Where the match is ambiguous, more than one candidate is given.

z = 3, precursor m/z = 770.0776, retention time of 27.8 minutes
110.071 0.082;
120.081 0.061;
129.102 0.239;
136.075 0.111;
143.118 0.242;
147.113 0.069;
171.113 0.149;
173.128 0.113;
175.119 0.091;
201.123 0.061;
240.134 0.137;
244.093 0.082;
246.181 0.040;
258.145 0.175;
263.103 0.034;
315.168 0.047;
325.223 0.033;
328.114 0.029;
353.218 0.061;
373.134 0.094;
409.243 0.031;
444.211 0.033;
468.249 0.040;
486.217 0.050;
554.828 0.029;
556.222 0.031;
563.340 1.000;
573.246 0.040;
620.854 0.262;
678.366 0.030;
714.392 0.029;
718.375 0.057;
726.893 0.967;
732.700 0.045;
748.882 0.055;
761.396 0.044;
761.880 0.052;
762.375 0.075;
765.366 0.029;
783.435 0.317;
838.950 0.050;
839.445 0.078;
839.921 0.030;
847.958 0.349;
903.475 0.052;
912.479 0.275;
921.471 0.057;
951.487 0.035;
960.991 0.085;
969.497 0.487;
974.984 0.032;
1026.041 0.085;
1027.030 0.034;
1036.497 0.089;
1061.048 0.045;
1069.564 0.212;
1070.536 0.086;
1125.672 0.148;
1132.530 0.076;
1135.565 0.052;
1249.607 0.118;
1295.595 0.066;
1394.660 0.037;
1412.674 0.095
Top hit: AVSLNEEIPDDPEVKEIVRR, 99%
Modified residues: none
Calculated monoisotopic mass: 2307.2070 Da
Explained intensity: 76%
Species: Akkermansia muciniphila
Neutral mass: 2307.211 Da
Labelled peaks: 175.12 y1 +R; 1125.67 y9; 563.34 y9++; 620.85 y10++ +D; 678.37 y11++ +D; 726.89 y12++ +P; 783.44 y13++ +I; 847.96 y14++ +E; 912.48 y15++ +E; 969.50 y16++ +N; 1026.04 y17++ +L; 1069.56 y18++ +S; 171.11 b2 +AV; 258.15 b3 +S; 554.83 y9-NH3++; 718.38 y12-NH3++; 838.95 y14-H2O++; 839.45 y14-NH3++; 903.48 y15-H2O++; 960.99 y16-NH3++; 1061.05 y18-NH3++; 240.13 b3-H2O; 353.22 b4-H2O; 468.25 b5-NH3; 143.12 a2; 173.13 internal-SL-CO; 201.12 internal-SL; 244.09 internal-NE; 315.17 internal-SLN; 328.11 internal-PDD; 373.13 internal-NEE; 444.21 internal-SLNE; 486.22 internal-LNEE
Likely interfering peptide: KYNVDTFTYYVK/2 at m/z 770.89, with 147.11 y1; 246.18 y2; 409.24 y3; 921.47 y7; 1036.50 y8; 1132.53 b9; 1135.57 y9; 1249.61 y10; 1295.60 b10; 1394.66 b11; 1412.67 y11

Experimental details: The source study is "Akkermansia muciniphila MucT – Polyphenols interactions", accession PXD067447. Sample species: Akkermansia muciniphila ATCC BAA-835. Recorded for this sample: strain: MucT (ATCC BAA-835); material: cells; medium: basal medium; treatment: vehicle control; time: 21 h. Cleaved with trypsin. The instrument in this experiment was Orbitrap Exploris 480; ions were fragmented by HCD.